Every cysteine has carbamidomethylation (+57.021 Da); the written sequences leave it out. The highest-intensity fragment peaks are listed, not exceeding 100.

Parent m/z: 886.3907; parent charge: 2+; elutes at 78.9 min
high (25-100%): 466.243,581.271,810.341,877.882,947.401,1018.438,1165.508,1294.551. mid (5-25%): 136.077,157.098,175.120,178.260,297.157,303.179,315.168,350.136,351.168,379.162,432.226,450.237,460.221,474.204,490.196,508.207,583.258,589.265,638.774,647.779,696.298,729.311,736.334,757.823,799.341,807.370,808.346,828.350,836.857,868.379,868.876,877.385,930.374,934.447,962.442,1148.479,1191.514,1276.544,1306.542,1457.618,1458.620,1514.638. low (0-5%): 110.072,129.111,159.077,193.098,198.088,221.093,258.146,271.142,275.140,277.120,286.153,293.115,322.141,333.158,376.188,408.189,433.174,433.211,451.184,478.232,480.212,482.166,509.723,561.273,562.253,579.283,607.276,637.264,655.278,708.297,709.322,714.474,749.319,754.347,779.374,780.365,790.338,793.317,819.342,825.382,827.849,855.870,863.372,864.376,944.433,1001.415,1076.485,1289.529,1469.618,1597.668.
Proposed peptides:
#1 VGTGYEFAHNDDYQR - confident
PTMs: none | Molecular formula: C77H106N22O27 | Calculated mass: 1770.7598 Da | Explained intensity: 88% | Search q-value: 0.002 | Protein: Nitrogenase protein alpha chain (RHE_PD00307, Q8KIP2) | Location: 379-393 | Taxon: Rhizobium etli | Measured neutral mass: 1770.767 Da | Specificity: one end was not made by the enzyme | Order taken from the database: none
Marked peaks: y7 at 947.401, y8 at 1018.438, y9 at 1165.508, y6 at 810.341, y3 at 466.243, y10 at 1294.551, y4 at 581.271, parent-17^2 at 877.882, y14^2 at 836.857, parent-18^2 at 877.385, y1 at 175.120, y13^2 at 808.346, y12^2 at 757.823, y5 at 696.298, b12 at 1306.542, b9 at 962.442, y11^2 at 729.311, a5 at 450.237, y10^2 at 647.779, y7^2 at 474.204, y11 13C at 1458.620, immonium Y at 136.077, b11 at 1191.514, y11 at 1457.618, y12 at 1514.638, y9^2 at 583.258, b6-18 at 589.265, y2 at 303.179, y14-17^2 at 828.350, a9 at 934.447, b14^2 at 799.341, b8-18 at 807.370, y10-18 at 1276.544, GYE internal at 350.136, b7-18 at 736.334, b4-18 at 297.157, y9-17 at 1148.479, y7-17 at 930.374, GTGY internal at 379.162, b4 at 315.168, b5-18 at 460.221, b2 at 157.098, y10-18^2 at 638.774, YE internal at 293.115, a6 at 579.283, b6 at 607.276, y8^2 at 509.723, y6-17 at 793.317, GY internal at 221.093, b5 at 478.232, GY-28 internal at 193.098, y8-17 at 1001.415, b14 at 1597.668, b10 at 1076.485, b3 at 258.146, y14-18^2 at 827.849, b8 at 825.382, TGYE internal at 451.184, TGY internal at 322.141, y2-17 at 286.153, immonium H at 110.072, EF internal at 277.120, b9-18 at 944.433, b13 at 1469.618, b7 at 754.347, GT internal at 159.077, HNDD internal at 482.166

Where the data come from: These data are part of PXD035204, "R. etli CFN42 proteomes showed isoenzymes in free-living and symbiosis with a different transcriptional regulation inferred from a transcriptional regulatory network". Sample species: Rhizobium etli CFN 42. Sample details: strain: CFN42; material: bacteroids from root nodules; setting: symbiosis with Phaseolus vulgaris; time: 18 days post-inoculation. The protease used was trypsin. Instrument: LTQ (fragmentation by HCD).